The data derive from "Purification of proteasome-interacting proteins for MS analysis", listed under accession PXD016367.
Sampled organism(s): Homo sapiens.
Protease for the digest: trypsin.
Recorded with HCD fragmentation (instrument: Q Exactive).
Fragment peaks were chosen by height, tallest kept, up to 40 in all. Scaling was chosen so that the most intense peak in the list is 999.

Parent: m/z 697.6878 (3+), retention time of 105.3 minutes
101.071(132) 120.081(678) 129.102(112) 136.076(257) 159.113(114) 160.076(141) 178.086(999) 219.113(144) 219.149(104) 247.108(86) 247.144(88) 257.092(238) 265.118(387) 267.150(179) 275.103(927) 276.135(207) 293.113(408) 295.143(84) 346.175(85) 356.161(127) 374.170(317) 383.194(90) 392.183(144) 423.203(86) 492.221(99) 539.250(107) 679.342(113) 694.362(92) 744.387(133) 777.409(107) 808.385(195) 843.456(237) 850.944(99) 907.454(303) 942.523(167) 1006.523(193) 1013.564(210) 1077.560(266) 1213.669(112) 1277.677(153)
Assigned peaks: 679.34: y5; 808.39: y6 +E; 907.45: y7 +V; 1006.52: y8 +V; 1077.56: y9 +A; 1277.68: y11 +SL; 293.11: b2 +[+42.0106]-YS; 392.18: b3 +V; 539.25: b4 +F; 129.10: y1-18; 744.39: y6-64; 843.46: y7-64; 942.52: y8-64; 1013.56: y9-64; 694.36: y12-18(2+); 275.10: b2-18; 374.17: b3-18; 178.09: a1; 265.12: a2; 219.15: int(VF-28); 247.14: int(VF); 267.15: int(FF-28); 276.14: int(FQ); 295.14: int(FF); 423.20: int(FFQ); 101.07: immonium Q; 120.08: immonium F; 136.08: immonium Y
What it could be:
* [+42.0106]-YSVFFQSLAVVEQEM[+15.9949]KK 0.85
Modifications: acetylation on the N-terminus and oxidation on M15 | Error: +1.0 ppm | Intensity explained: 83% | Protein: 26S proteasome non-ATPase regulatory subunit 6 (PSMD6, Q15008) | Position in protein: 268-284 | Protein's organism: Homo sapiens